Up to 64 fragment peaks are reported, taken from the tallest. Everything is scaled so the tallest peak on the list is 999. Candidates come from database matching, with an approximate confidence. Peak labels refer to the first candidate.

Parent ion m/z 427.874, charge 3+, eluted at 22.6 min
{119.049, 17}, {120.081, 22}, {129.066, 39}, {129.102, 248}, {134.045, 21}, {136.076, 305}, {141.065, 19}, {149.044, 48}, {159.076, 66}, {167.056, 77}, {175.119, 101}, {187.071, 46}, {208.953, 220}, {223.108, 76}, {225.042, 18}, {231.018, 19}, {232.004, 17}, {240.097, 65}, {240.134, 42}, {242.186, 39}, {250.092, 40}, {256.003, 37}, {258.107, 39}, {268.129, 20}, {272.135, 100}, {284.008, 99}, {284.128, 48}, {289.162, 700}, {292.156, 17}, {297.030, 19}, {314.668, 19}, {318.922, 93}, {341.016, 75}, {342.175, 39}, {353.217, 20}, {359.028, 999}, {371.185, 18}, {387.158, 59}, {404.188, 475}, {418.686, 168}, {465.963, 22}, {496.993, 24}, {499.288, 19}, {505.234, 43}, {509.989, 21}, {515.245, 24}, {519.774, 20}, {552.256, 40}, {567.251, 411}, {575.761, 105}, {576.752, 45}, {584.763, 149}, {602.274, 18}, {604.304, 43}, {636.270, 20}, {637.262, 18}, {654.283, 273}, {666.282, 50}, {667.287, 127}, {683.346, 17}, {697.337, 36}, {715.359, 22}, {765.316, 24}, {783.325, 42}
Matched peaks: {"175.119": "y1+", "289.162": "y2+", "404.188": "y3+", "567.251": "y4+", "284.128": "y4++", "654.283": "y5+", "783.325": "y6+", "584.763": "y9++", "242.186": "b2+", "499.288": "b4+", "314.668": "b5++", "715.359": "b6+", "272.135": "y2-NH3+", "387.158": "y3-NH3+", "636.270": "y5-H2O+", "637.262": "y5-NH3+", "765.316": "y6-H2O+", "575.761": "y9-H2O++", "353.217": "b3-H2O+", "240.097": "internal EQ-H2O", "258.107": "internal EQ", "515.245": "internal KEQE", "136.076": "immonium Y"}
Candidate: LKEQESYDNR, 99%
Calculated mass: 1280.5997 Da
Explained intensity: 50%
Protein match: Corepressor interacting with RBPJ 1 (CIR1, Q86X95)
Species: Homo sapiens

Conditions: Sample organism: Homo sapiens. The peptide ions were fragmented by HCD.